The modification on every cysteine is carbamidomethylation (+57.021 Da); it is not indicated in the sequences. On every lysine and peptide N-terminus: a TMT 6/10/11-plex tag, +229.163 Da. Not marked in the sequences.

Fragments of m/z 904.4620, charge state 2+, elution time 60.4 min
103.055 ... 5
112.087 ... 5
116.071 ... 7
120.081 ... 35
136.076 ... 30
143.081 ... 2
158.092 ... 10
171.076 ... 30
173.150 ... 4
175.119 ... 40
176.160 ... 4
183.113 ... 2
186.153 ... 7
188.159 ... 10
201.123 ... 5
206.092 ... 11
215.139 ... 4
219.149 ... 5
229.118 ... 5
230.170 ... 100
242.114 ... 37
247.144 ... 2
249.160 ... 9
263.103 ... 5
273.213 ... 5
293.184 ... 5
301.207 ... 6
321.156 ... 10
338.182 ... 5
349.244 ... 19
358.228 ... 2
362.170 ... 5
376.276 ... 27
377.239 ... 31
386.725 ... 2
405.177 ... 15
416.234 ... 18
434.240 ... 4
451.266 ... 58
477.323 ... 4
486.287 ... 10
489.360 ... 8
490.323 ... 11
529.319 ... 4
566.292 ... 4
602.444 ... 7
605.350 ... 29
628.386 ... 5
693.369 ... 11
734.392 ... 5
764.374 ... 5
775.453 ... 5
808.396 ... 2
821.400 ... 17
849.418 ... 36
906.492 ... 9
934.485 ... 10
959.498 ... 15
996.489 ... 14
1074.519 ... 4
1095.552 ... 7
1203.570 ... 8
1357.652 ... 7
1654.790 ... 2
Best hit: FLDEDFVFDIYR
Confidence: confident
Alternative assignments: none in contention
Elemental formula: C84[13C]4H123N16[15N]O24
Calculated monoisotopic mass: 1806.9031 Da
Mass error: +3.5 ppm
Bonds covered: 11 of 11
Protein: Translation initiation factor eIF2 assembly protein (Cdc123, Q8CII2)
Residues: 225-236
Taxon: Mus musculus
Precursor neutral mass: 1806.909 Da
Order taken from the database: none
Matched peaks: 175.119 -> y1, 338.182 -> y2, 451.266 -> y3, 566.292 -> y4, 959.498 -> y7, 1074.519 -> y8, 1203.570 -> y9, 377.239 -> b1, 490.323 -> b2, 605.350 -> b3, 734.392 -> b4, 849.418 -> b5, 996.489 -> b6, 1095.552 -> b7, 1357.652 -> b9, 158.092 -> y1-17, 321.156 -> y2-17, 434.240 -> y3-17, 349.244 -> a1, 201.123 -> internal-LD-28, 219.149 -> internal-FV-28, 229.118 -> internal-LD, 247.144 -> internal-FV, 263.103 -> internal-DF, 362.170 -> internal-DFV, 112.087 -> immonium R-17, 120.081 -> immonium F, 136.076 -> immonium Y, 230.170 -> whole tag

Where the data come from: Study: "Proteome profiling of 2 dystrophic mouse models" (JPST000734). Origin (species): Mus musculus. Conditions of this sample: strain: C57BL/6 background; material: tibialis anterior muscle; health: mixed: healthy and Duchenne muscular dystrophy models; multiplexed genotypes: wild type, mdx, mdx52 (3 mice each); fraction: IEF fraction 07. The protein sample was treated with trypsin for digestion. Spectra from Q Exactive, fragmentation method HCD.